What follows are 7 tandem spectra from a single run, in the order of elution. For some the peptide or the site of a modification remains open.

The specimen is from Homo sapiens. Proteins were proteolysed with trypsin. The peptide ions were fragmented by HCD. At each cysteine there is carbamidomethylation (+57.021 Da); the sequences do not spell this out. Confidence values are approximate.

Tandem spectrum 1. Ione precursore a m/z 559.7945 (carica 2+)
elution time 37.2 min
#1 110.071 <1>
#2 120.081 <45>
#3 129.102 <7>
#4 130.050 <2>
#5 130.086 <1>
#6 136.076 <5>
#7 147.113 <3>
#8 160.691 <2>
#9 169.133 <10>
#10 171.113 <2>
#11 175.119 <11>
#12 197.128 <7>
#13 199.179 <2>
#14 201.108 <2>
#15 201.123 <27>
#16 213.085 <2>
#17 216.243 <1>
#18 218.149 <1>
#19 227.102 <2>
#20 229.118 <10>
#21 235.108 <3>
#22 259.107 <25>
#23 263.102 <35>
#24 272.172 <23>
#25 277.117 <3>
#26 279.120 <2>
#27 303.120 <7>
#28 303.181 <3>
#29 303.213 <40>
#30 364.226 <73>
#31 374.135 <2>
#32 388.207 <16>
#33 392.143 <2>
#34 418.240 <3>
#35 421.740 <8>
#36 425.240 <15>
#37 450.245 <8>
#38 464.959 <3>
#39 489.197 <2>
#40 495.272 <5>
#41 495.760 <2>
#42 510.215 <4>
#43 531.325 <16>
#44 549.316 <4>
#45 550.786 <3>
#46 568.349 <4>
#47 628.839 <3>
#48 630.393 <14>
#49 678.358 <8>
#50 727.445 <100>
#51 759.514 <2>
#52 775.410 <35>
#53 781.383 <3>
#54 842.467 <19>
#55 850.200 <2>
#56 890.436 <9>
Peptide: [+42.0106]-SFDPVLDKR (firm)
Annotated peaks:
* 120.08 = immonium F
* 130.05 = b1
* 169.13 = internal PV-CO
* 175.12 = y1
* 197.13 = internal PV
* 201.12 = internal LD-CO
* 213.09 = internal DP
* 229.12 = internal LD
* 235.11 = internal FD-CO
* 259.11 = b2-H2O
* 263.10 = internal FD
* 277.12 = b2
* 303.21 = y2
* 364.23 = y6^2+
* 374.14 = b3-H2O
* 392.14 = b3
* 418.24 = y3
* 421.74 = y7^2+
* 425.24 = internal DPVL
* 489.20 = b4
* 495.27 = y8^2+
* 531.33 = y4
* 550.79 = precursor-H2O^2+
* 630.39 = y5
* 727.45 = y6
* 842.47 = y7

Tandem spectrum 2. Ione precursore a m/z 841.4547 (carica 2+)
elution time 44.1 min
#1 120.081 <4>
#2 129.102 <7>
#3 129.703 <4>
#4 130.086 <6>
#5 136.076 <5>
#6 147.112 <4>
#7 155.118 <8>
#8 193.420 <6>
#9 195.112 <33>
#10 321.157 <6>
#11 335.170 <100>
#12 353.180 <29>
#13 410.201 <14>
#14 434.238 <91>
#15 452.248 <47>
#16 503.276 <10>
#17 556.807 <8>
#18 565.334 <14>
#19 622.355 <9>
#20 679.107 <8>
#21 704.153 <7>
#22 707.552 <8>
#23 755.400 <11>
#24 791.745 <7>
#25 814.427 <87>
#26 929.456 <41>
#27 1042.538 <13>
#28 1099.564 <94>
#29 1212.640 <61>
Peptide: [+42.0106]-LGASVIGIDPVDENIK (good)
Annotated peaks:
* 129.10 = y1-H2O
* 130.09 = y1-NH3
* 147.11 = y1
* 195.11 = b2-H2O
* 353.18 = b4-H2O
* 452.25 = b5-H2O
* 503.28 = y4
* 565.33 = b6-H2O
* 622.36 = b7-H2O
* 755.40 = y15-NH3^2+
* 814.43 = y7
* 929.46 = y8
* 1042.54 = y9
* 1099.56 = y10
* 1212.64 = y11

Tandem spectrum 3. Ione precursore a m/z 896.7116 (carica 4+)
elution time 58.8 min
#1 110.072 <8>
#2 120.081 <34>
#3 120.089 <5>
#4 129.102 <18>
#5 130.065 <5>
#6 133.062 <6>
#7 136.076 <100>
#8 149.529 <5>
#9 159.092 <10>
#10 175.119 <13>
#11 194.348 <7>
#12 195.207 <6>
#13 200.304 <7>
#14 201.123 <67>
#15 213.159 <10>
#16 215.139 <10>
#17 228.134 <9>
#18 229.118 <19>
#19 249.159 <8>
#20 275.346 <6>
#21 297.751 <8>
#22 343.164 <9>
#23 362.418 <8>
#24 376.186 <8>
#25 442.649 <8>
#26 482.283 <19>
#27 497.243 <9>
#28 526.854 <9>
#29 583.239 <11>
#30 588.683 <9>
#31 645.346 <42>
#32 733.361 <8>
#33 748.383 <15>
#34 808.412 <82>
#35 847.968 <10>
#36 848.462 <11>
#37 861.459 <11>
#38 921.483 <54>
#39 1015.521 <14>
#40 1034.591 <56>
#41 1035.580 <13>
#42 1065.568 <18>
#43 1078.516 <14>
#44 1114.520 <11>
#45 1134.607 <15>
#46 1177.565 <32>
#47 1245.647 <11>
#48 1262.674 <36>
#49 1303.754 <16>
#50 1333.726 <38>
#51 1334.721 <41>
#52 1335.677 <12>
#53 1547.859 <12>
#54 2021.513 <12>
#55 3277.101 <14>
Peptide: DLNSYLEDKVYLTGYNFTLADILLYYGLHR as its M+1 isotope (good)
Annotated peaks:
* 110.07 = immonium H
* 120.08 = immonium F
* 136.08 = immonium Y
* 175.12 = y1
* 201.12 = a2
* 215.14 = internal LT
* 228.13 = internal LN
* 229.12 = b2
* 343.16 = b3
* 482.28 = y4
* 497.24 = internal LYYG
* 645.35 = y5
* 808.41 = y6
* 847.97 = y14^2+
* 848.46 = y14^2+ 13C
* 921.48 = y7
* 1034.59 = y8
* 1065.57 = y18^2+
* 1078.52 = b9
* 1177.57 = b10
* 1245.65 = y10-NH3
* 1262.67 = y10
* 1333.73 = y11
* 1334.72 = y11 13C
* 1547.86 = y13

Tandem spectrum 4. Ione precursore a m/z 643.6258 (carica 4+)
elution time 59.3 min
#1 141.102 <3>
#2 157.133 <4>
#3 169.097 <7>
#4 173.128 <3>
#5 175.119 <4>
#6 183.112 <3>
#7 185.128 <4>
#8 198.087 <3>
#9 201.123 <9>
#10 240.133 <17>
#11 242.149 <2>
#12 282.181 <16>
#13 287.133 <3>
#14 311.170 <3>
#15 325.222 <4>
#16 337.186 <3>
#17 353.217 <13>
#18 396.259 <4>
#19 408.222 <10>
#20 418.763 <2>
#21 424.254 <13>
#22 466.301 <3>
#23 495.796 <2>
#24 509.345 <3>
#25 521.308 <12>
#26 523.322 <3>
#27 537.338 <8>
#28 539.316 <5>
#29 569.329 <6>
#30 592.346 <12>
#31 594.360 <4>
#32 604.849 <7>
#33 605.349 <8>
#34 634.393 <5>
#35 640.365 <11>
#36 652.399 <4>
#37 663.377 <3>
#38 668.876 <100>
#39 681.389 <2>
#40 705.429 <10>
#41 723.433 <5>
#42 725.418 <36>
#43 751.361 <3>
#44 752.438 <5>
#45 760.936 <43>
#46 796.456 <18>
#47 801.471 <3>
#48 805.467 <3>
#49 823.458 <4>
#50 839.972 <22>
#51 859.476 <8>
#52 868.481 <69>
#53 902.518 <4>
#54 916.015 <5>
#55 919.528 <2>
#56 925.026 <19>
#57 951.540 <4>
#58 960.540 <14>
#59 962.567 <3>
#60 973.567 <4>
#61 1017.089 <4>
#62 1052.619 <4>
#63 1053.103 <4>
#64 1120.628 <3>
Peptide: LSVPAALALGSAALGAAFATGLFLGRR (firm)
Annotated peaks:
* 141.10 = internal PA-CO
* 157.13 = internal AL-CO
* 169.10 = internal PA
* 173.13 = a2
* 175.12 = y1
* 183.11 = b2-H2O
* 185.13 = internal AL
* 201.12 = b2
* 240.13 = internal PAA
* 242.15 = internal ALG
* 282.18 = b3-H2O
* 287.13 = internal GSAA
* 353.22 = internal PAAL
* 424.25 = internal PAALA
* 495.80 = y9^2+
* 521.31 = b6-H2O
* 537.34 = internal PAALAL
* 539.32 = b6
* 569.33 = y10^2+
* 604.85 = y11^2+
* 605.35 = y11^2+ 13C
* 634.39 = b7-H2O
* 640.37 = y12^2+
* 652.40 = b7
* 668.88 = y13^2+
* 705.43 = b8-H2O
* 723.43 = b8
* 725.42 = y14^2+
* 760.94 = y15^2+
* 796.46 = y16^2+
* 801.47 = y7-NH3
* 839.97 = y17^2+
* 859.48 = y18-H2O^2+
* 868.48 = y18^2+
* 902.52 = y8-NH3
* 916.02 = y19-H2O^2+
* 925.03 = y19^2+
* 951.54 = y20-H2O^2+
* 960.54 = y20^2+
* 962.57 = b11-H2O
* 1017.09 = y21^2+
* 1120.63 = y10-NH3

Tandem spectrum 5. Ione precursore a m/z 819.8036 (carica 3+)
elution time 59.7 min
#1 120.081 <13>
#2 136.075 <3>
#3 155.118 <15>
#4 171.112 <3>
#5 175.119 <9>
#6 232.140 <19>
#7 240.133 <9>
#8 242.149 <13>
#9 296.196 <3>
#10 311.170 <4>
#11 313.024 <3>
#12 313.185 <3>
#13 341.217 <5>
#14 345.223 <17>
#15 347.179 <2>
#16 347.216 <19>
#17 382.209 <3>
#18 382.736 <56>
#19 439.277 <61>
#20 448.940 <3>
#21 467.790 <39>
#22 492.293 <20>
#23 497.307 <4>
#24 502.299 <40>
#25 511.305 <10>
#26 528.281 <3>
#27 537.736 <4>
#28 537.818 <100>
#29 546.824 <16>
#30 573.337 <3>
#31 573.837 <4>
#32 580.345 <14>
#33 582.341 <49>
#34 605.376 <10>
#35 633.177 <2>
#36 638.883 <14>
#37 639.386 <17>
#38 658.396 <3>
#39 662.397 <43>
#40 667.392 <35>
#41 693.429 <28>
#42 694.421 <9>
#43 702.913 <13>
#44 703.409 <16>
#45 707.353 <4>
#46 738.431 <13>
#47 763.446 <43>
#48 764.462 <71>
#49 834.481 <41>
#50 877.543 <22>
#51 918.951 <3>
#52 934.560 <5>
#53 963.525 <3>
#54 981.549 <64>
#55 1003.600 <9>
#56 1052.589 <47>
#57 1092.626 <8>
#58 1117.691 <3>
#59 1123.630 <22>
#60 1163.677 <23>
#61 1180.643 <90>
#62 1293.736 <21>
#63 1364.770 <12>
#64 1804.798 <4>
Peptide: [+42.0106]-LSVPAALALGSAALGAAFATGLFLGR (firm)
Annotated peaks:
* 120.08 = immonium F
* 175.12 = y1
* 232.14 = y2
* 240.13 = internal PAA
* 242.15 = internal ALG
* 313.19 = internal AALG
* 345.22 = y3
* 492.29 = y4
* 605.38 = y5
* 662.40 = y6
* 763.45 = y7
* 834.48 = y8
* 981.55 = y9
* 1052.59 = y10
* 1123.63 = y11
* 1180.64 = y12
* 1293.74 = y13
* 1364.77 = y14

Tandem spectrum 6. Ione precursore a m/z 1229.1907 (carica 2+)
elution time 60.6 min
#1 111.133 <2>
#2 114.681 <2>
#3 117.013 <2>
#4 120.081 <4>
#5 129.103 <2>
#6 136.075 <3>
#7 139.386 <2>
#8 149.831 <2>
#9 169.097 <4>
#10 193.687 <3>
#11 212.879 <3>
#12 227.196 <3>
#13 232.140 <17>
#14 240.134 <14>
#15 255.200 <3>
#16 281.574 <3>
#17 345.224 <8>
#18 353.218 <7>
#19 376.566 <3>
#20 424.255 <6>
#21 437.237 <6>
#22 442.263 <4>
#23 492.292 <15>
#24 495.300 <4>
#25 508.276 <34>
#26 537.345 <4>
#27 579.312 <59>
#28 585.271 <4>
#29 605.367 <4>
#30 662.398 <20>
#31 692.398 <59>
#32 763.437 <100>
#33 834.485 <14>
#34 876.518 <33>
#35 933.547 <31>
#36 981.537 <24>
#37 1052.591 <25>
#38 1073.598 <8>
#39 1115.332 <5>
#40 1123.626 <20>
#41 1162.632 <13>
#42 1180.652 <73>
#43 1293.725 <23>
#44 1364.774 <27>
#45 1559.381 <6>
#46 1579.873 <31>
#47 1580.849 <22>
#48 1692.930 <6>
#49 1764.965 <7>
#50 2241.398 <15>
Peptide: [+42.0106]-LSVPAALALGSAALGAAFATGLFLGR (firm)
Annotated peaks:
* 120.08 = immonium F
* 169.10 = internal PA
* 232.14 = y2
* 240.13 = internal PAA
* 345.22 = y3
* 353.22 = internal PAAL
* 424.26 = internal PAALA
* 492.29 = y4
* 605.37 = y5
* 662.40 = y6
* 763.44 = y7
* 834.49 = y8
* 981.54 = y9
* 1052.59 = y10
* 1123.63 = y11
* 1162.63 = y12-H2O
* 1180.65 = y12
* 1293.73 = y13
* 1364.77 = y14
* 1579.87 = y17
* 1692.93 = y18

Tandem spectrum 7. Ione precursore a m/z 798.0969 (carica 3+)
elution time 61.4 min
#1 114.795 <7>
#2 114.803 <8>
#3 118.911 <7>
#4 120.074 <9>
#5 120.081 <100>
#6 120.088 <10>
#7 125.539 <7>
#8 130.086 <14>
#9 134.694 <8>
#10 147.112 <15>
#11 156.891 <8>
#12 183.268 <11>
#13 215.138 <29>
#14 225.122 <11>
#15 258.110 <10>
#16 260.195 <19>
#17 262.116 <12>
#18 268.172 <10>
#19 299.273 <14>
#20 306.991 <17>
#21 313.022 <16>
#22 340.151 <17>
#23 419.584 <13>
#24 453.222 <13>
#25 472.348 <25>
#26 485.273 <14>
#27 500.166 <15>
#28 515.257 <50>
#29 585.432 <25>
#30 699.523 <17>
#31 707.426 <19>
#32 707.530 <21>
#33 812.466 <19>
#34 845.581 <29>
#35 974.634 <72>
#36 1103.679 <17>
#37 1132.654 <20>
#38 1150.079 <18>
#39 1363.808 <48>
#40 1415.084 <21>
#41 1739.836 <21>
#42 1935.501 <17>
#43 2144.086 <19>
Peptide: ELDINTDGAVNFQEFLILVIK as its M+1 isotope (fair)
Annotated peaks:
* 120.08 = immonium F
* 130.09 = y1-NH3
* 147.11 = y1
* 215.14 = a2
* 225.12 = b2-H2O
* 258.11 = internal QE
* 260.20 = y2
* 262.12 = internal NF
* 340.15 = b3-H2O
* 472.35 = y4
* 585.43 = y5
* 845.58 = y7
* 974.63 = y8
* 1363.81 = y11